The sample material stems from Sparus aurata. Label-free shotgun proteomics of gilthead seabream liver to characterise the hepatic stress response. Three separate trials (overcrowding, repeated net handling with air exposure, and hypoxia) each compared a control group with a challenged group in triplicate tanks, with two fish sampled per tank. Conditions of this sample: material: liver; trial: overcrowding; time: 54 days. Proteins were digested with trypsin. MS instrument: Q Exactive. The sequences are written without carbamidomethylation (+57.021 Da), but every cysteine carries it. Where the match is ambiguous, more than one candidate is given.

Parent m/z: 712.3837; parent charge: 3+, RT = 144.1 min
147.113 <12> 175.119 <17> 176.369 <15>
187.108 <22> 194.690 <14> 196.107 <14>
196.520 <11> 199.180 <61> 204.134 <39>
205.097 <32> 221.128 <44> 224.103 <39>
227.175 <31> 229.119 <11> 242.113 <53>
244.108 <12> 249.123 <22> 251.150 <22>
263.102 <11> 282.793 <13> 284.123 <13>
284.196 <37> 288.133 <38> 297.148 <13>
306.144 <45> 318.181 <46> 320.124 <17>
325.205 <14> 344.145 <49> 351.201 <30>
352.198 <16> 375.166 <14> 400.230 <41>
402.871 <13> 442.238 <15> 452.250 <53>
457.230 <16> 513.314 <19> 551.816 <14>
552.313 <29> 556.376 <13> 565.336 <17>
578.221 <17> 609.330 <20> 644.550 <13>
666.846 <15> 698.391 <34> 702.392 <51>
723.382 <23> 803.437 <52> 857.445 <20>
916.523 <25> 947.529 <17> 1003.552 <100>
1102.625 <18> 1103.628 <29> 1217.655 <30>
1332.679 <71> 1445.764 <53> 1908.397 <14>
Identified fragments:
| m/z | ion |
|---|---|
| 147.11 | y1 |
| 187.11 | y2-17 |
| 199.18 | int LI-28 |
| 204.13 | y2 |
| 205.10 | int FG |
| 221.13 | int TF-28 |
| 227.18 | int LI |
| 229.12 | int LD |
| 242.11 | b3-18 |
| 249.12 | int TF |
| 251.15 | int HL |
| 284.20 | int GLI |
| 288.13 | int TFG-18 |
| 306.14 | int TFG |
| 318.18 | int FGL |
| 344.15 | int LDD |
| 351.20 | y3 |
| 352.20 | int LTH |
| 452.25 | y4 |
| 457.23 | int ILDD |
| 551.82 | y10^2+ |
| 565.34 | y5 |
| 609.33 | y11^2+ |
| 666.85 | y12^2+ |
| 702.39 | y6 |
| 723.38 | y13^2+ |
| 803.44 | y7 |
| 916.52 | y8 |
| 1003.55 | y9 |
| 1102.63 | y10 |
| 1217.66 | y11 |
| 1445.76 | y13 |
Leading candidate: ASTFGLILDDVSLTHLTFGK (confidence 0.99)
Mods: none | Molecular formula: C98H155N23O30 | Mass error: -0.8 ppm | Explained intensity: 66% | Backbone bonds with an ion: 13 of 19 | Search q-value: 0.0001 | Precursor neutral mass: 2134.129 Da | Order taken from the database: A1-I7